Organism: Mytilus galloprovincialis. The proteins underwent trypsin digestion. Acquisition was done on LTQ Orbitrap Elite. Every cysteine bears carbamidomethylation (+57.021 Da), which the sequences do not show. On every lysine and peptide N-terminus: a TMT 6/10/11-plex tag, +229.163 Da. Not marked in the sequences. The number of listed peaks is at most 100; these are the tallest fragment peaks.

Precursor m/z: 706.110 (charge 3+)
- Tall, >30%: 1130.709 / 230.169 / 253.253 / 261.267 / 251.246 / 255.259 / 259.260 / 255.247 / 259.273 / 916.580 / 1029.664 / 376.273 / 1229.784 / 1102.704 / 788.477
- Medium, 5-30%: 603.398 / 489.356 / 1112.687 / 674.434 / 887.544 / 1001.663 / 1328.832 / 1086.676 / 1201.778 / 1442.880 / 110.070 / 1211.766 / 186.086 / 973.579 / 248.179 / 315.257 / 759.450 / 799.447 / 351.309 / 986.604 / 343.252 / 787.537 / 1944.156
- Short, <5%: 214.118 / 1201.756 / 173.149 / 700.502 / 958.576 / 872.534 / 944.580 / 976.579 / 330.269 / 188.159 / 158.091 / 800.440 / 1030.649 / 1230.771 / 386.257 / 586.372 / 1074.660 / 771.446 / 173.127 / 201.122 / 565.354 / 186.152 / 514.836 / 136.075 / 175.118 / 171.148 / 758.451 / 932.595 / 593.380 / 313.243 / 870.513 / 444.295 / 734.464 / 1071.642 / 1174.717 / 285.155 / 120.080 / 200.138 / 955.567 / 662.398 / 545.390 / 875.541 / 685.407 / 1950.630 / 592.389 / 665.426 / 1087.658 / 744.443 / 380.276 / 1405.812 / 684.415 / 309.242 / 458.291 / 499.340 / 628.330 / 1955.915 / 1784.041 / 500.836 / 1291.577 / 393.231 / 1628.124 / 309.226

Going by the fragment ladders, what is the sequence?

The precursor appears at m/z 706.110 with charge 3+; its neutral mass is 2115.308 Da.

y series read C-terminus first; origin at water plus a proton (19.018):
y1 376.273: +357.255 = K(+229.16)
y2 489.356: +113.083 = L/I
y3 603.398: +114.042 = N
y4 674.434: +71.036 = A
y5 788.477: +114.043 = N
y6 887.544: +99.067 = V
y7 986.604: +99.060 = V
y8 1087.658: +101.054 = T
How far from the last y ion to MH+? 1028.66 = an unresolved gap

For the b series, read from the N-terminus and start from a proton (1.007):
b1 343.252: +342.245 = L/I with the terminal +229.16
b2 700.502: +357.250 = K(+229.16)
b3 787.537: +87.035 = S
b4 916.580: +129.043 = E
b5 1029.664: +113.084 = L/I
b6 1130.709: +101.045 = T
b7 1229.784: +99.075 = V
b9 1442.880: +213.096 = maybe N + V; order not shown

The spectrum matches LKSELTVVNANIK, whose calculated mass is 2115.324 Da. These steps cannot tell L from I.

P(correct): 99%
Peak assignments: cleaved tag 230.169, internal-VNA 285.155, a1 315.257, b1 343.252, y1 376.273, y2 489.356, y3-NH3 586.372, y3 603.398, y4 674.434, b2 700.502, y5-NH3 771.446, b3 787.537, y5 788.477, y6-NH3 870.513, y6 887.544, b4 916.580, y7 986.604, a5 1001.663, b5 1029.664, y8 1087.658, b6 1130.709, a7 1201.778, b7-H2O 1211.766, b7 1229.784, b9 1442.880